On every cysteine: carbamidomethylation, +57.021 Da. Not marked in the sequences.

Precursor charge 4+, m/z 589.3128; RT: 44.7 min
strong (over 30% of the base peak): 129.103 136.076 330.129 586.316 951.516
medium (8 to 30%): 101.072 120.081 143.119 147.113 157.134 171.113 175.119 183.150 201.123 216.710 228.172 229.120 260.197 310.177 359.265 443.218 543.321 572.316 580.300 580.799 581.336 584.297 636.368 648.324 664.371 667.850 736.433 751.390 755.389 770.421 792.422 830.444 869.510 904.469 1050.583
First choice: KTYSIAAGLDYPGIGPEHSHLK
P(correct): 90%
Modified residues: none
Elemental formula: C107H164N28O32
Cleavages seen: 7 of 21
Observed mass: 2353.222 Da
Order taken from the database: K1-A6, A7-G8, L9-D10, P12-I14, G15-H20
Ions assigned: y1-H2O 129.103, Imm-Y 136.076, y1 147.113, y2 260.197, y11++ 586.316, b6 664.371, y12++ 667.850, b8 792.422, y8 904.469

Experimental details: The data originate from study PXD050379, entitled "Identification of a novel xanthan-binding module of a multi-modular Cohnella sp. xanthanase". Sample origin: Cohnella sp. A xanthan-degrading Cohnella sp. isolate from spoiled food thickener was grown on LB, glucose mineral medium or xanthan mineral medium. Culture supernatant secretomes (three biological replicates per medium) were compared by label-free proteomics to find xanthan-induced enzymes, leading to the xanthanase CspXan9 and its novel CBM66 xanthan-binding module. Sample details: strain: 56 VKM B-36720; genome: JAZDQE000000000; material: culture supernatant (secretome); extract: in-gel tryptic digest. The proteins underwent trypsin digestion. Recorded with HCD fragmentation (instrument: Q Exactive HF).